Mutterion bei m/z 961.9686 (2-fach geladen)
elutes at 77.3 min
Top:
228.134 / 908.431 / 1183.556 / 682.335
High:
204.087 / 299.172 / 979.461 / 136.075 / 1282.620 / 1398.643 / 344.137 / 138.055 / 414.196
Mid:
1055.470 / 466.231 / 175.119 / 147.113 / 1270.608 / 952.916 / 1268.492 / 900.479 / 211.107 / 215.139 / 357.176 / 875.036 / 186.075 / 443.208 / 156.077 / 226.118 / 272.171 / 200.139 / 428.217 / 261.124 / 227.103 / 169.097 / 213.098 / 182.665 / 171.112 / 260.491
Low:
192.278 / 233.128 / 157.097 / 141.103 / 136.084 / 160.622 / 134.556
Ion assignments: 228.134 b2+ | 908.431 y9+ | 1183.556 y12+ | 682.335 y7+ | 299.172 b3+ | 979.461 y10+ | 1282.620 y13+ | 344.137 y3+ | 414.196 int(ALND) | 466.231 int(PEPAA) | 211.107 b2-NH3+ | 443.208 y4+ | 156.077 y1+ | 200.139 a2+ | 227.103 int(PE) | 169.097 int(AP) | 213.098 y2+ | 171.112 int(AV) | 157.097 int(VG) | 141.103 int(AP-CO)
Top hit: VQALNDVGFAPEPAAVMGH
Confidence: 0.99
Modifications: none
Monoisotopic mass: 1921.9356 Da
Precursor error: -6.7 ppm
Intensity explained: 58%
Species: Mus musculus
Peptide ends: one end was not made by the enzyme

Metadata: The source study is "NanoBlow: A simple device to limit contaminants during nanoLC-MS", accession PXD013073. Taxonomy: Mus musculus. Sample details: material: brain tryptic digest; dose: 100 ng peptide injected. Protein digestion was performed with trypsin. Instrument: Q Exactive; fragmentation: HCD.